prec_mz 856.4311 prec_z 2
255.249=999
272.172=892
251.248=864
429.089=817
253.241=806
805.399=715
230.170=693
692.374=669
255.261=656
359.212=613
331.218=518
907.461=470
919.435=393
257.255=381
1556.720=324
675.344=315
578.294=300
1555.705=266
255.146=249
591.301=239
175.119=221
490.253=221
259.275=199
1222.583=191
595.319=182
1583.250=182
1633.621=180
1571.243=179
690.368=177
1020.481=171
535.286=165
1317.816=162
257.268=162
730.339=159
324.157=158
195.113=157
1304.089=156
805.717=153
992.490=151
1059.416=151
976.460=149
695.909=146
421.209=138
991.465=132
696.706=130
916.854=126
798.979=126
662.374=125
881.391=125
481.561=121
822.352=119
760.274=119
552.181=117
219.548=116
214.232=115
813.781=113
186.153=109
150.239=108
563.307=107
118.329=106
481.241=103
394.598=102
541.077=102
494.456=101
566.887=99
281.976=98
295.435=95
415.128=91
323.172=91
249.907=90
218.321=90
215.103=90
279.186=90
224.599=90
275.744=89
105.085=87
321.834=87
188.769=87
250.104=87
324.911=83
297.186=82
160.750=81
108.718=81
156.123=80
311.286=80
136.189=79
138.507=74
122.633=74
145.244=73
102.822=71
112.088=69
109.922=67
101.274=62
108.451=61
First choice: [TMT6plex]-EMTVDNTPPPEPR 99%
Elemental formula: C70[13C]4H119N18[15N]O25S
Precursor mass error: +1.6 ppm
Share of listed intensity explained: 39%
Cleavages seen: 10 of 12
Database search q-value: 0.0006
Protein match: FinTRIM family, member 82 (A0A3Q2D7F3)
Precursor neutral mass: 1710.848 Da
Fragment assignments: 112.088 = immonium R-17, 175.119 = y1, 230.170 = tag ion, 255.146 = y2-17, 272.172 = y2, 324.157 = PPE internal, 331.218 = a1, 359.212 = b1, 421.209 = PPPE internal, 481.241 = y4-17, 490.253 = b2, 563.307 = a3, 578.294 = y5-17, 591.301 = b3, 595.319 = y5, 662.374 = a4, 675.344 = y6-17, 690.368 = b4, 692.374 = y6, 805.399 = b5, 907.461 = y8, 919.435 = b6, 992.490 = a7, 1020.481 = b7

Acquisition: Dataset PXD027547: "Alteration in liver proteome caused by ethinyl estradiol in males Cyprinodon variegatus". The sample comes from Cyprinodon variegatus. Experimental condition: run type: fraction series; material: liver; sex: male; TMT mix: 5 ethinyl estradiol 100 ng/L pools and 5 solvent control (DMSO) pools; time: 7 days exposure. Cleavage enzyme: trypsin. The experiment used LTQ Orbitrap Elite as its mass spectrometer.